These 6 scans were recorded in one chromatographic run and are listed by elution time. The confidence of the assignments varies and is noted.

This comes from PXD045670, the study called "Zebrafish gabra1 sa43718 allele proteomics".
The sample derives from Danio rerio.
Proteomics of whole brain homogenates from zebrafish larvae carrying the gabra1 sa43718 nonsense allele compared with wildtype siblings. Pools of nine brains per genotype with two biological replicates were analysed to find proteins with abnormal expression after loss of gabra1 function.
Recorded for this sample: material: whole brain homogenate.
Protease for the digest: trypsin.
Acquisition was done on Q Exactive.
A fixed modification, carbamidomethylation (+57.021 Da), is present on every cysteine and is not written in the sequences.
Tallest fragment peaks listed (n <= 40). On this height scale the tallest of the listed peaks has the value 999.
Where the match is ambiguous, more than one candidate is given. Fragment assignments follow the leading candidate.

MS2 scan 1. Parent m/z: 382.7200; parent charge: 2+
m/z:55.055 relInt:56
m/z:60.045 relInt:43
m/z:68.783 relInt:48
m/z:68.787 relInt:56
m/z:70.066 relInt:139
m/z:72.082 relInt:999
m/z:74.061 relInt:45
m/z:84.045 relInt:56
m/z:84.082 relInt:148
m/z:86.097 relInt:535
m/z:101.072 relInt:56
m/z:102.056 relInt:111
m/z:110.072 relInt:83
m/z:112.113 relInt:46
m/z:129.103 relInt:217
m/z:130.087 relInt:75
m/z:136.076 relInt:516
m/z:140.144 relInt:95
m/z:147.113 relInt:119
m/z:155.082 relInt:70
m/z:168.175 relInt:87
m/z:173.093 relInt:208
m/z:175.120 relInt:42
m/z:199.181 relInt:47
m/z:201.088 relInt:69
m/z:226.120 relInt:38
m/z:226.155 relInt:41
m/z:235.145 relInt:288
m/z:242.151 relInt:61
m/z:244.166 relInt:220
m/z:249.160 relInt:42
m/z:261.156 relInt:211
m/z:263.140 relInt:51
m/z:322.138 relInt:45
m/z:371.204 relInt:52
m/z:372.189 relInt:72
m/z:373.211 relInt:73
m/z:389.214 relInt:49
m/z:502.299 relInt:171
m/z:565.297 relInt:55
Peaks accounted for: -
Sequences that fit: no confident match

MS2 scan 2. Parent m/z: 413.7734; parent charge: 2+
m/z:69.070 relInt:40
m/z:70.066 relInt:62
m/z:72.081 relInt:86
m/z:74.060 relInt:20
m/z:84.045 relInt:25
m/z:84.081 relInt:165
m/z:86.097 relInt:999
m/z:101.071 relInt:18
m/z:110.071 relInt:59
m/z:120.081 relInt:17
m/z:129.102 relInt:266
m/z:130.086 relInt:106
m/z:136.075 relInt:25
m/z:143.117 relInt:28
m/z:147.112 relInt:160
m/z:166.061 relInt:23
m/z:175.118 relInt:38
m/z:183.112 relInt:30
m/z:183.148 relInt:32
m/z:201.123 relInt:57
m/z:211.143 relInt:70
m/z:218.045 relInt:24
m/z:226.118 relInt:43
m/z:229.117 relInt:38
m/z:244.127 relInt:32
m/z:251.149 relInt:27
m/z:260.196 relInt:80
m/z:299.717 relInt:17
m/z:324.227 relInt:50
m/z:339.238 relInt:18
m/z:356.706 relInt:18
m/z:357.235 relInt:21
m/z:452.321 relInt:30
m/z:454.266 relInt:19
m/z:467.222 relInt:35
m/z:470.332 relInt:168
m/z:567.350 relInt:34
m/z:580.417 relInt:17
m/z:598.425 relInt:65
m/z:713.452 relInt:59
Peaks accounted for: 147.112 = y_1, 260.196 = y_2, 470.332 = y_4, 598.425 = y_5, 299.717 = y_5^2+, 713.452 = y_6, 357.235 = y_6^2+, 229.117 = b_2, 454.266 = b_4, 567.350 = b_5, 129.102 = y_1-H2O, 130.086 = y_1-NH3, 452.321 = y_4-H2O, 201.123 = a_2, 183.148 = int PI-CO, 211.143 = int PI, 244.127 = int DK, 324.227 = int PIL, 339.238 = int KPI, 70.066 = immonium P, 84.081 = immonium K-NH3, 86.097 = immonium L/I
Sequences that fit: {"IDKPILK": 0.90}
Molecular formula: C39H71N9O10 | Precursor error: -0.2 ppm | Protein's organism: Danio rerio | Order not shown by the fragments: none

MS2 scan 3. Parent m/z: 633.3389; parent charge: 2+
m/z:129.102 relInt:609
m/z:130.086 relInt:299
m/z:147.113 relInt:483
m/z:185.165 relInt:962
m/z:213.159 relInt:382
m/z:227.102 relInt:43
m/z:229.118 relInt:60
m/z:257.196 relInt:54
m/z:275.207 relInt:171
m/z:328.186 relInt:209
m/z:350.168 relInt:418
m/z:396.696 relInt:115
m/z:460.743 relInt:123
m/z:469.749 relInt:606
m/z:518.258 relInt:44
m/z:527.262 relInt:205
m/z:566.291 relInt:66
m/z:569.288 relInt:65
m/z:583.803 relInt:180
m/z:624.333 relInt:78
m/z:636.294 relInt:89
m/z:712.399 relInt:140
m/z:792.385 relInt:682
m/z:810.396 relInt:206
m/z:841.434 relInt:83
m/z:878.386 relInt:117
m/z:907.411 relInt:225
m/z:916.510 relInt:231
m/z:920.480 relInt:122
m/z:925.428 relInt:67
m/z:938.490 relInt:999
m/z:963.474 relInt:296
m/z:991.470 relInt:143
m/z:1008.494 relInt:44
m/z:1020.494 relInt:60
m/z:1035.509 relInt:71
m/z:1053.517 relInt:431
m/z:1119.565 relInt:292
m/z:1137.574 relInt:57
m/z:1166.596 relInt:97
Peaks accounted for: 147.113 = y_1, 1137.574 = y_10, 569.288 = y_10^2+, 518.258 = b_4, 963.474 = b_8, 1020.494 = b_9, 1119.565 = b_10, 129.102 = y_1-H2O, 130.086 = y_1-NH3, 624.333 = precursor-H2O^2+
Sequences that fit: {"KIM[+15.9949]EMASRGVK": 0.60, "KIMEM[+15.9949]ASRGVK": 0.15, "something else": 0.25}

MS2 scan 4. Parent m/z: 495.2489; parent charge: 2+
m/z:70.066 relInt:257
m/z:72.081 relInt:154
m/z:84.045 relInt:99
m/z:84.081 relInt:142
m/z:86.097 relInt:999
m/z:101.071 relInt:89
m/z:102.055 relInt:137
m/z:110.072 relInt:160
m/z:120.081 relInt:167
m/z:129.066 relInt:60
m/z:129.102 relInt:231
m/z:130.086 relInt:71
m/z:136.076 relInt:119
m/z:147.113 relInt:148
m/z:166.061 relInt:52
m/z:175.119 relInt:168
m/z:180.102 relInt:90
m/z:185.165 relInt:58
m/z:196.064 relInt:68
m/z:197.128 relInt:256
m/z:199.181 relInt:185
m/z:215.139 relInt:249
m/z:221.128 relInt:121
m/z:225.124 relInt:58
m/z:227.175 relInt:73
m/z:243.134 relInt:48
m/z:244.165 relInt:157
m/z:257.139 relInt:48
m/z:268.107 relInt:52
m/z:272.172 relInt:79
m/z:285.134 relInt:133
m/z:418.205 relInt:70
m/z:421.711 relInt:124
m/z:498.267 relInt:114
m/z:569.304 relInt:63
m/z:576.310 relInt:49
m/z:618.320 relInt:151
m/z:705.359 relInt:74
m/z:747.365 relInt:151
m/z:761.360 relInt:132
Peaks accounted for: 147.113 = y_1, 244.165 = y_2, 576.310 = y_5, 705.359 = y_6, 421.711 = y_7^2+, 285.134 = b_2, 129.102 = y_1-H2O, 130.086 = y_1-NH3, 257.139 = a_2, 70.066 = immonium P, 84.045 = immonium E-H2O, 84.081 = immonium K-NH3, 102.055 = immonium E, 110.072 = immonium H, 120.081 = immonium F
Sequences that fit: {"FHEANFPK": 0.85, "something else": 0.15}
Molecular formula: C47H64N12O12 | Precursor error: +6.6 ppm | Protein's organism: Danio rerio | Order not shown by the fragments: A4-F6

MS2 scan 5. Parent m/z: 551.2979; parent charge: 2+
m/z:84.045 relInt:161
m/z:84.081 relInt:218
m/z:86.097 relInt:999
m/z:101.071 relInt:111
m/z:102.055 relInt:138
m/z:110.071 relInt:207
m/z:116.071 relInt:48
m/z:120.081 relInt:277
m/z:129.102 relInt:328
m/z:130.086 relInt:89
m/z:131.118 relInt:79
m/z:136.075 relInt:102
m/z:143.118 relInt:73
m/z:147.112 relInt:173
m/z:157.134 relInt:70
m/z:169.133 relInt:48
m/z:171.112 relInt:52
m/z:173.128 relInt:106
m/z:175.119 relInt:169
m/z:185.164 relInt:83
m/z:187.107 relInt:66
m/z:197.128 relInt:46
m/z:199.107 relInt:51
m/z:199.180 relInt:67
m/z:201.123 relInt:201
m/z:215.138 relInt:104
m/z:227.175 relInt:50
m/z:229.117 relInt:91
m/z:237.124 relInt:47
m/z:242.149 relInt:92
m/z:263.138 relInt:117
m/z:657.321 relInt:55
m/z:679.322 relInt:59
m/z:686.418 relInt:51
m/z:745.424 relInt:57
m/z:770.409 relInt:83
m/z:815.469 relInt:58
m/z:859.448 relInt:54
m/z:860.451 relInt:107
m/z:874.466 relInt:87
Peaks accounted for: 175.119 = y_1, 745.424 = y_6, 860.451 = y_7, 242.149 = b_2, 84.045 = immonium E-H2O, 86.097 = immonium L/I, 101.071 = immonium Q, 102.055 = immonium E
Sequences that fit: {"LQDQVTELR": 0.50, "something else": 0.50}

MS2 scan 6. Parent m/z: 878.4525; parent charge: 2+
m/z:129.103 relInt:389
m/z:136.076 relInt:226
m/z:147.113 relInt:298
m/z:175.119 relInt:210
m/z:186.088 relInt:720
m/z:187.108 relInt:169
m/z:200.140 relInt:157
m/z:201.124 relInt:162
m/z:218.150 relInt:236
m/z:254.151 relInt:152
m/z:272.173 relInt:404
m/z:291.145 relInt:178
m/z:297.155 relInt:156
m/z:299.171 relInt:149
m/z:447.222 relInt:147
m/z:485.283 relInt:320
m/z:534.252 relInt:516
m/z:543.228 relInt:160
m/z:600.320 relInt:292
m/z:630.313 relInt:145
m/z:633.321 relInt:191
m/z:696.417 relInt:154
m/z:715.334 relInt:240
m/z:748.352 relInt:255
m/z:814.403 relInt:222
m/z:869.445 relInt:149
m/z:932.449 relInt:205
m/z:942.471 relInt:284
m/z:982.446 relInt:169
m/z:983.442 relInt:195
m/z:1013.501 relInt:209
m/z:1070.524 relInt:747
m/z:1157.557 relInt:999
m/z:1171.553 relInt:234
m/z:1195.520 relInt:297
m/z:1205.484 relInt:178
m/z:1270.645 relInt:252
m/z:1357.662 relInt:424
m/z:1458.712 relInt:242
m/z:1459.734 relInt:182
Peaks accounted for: 175.119 = y_1, 814.403 = y_8, 1270.645 = y_13, 942.471 = b_10, 869.445 = precursor-H2O^2+
Sequences that fit: {"ADLSVQLSGATVGGTHSR": 0.30, "something else": 0.70}